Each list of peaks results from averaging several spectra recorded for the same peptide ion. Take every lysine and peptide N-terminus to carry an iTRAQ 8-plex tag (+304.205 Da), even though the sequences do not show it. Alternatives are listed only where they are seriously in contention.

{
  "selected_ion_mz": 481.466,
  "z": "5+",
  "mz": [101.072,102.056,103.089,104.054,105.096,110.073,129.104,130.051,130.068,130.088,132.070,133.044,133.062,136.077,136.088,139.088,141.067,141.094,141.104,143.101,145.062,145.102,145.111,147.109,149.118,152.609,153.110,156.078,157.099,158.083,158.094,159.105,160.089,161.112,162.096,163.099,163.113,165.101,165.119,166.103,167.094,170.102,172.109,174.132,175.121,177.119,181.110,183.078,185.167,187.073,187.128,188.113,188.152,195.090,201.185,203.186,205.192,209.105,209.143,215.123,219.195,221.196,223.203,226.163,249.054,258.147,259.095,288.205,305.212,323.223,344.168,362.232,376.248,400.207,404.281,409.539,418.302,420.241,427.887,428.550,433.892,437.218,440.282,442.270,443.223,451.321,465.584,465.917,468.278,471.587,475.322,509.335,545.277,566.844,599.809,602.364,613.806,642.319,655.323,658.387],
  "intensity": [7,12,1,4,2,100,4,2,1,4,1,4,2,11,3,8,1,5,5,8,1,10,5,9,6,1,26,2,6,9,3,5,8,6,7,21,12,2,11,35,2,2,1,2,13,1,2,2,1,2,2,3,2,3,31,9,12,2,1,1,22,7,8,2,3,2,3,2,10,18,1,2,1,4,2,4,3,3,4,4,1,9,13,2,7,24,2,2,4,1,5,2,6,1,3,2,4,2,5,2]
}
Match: YQGGHNAGHTLVINGEK - high, 90%
Theoretical neutral mass: 2402.2916 Da
Matched intensity: 31%
Bond coverage: 5 of 16
Protein match: Adenylosuccinate synthetase (purA, P0A7D4)
Organism: Escherichia coli
Residues whose order the peaks leave open: Q2-G8, L11-E16
Peak identities:
m/z 101.072: immonium Q
m/z 102.056: immonium E
m/z 110.073: immonium H
m/z 136.077: immonium Y
m/z 226.163: y_1 2+
m/z 305.212: intact tag
m/z 409.539: b_9 3+
m/z 440.282: a_1
m/z 443.223: b_10 3+
m/z 451.321: y_1
m/z 468.278: b_1
m/z 545.277: b_8 2+
m/z 613.806: b_9 2+
m/z 655.323: b_10-H2O 2+

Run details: This one is from Escherichia coli. Fragment ions were generated by HCD.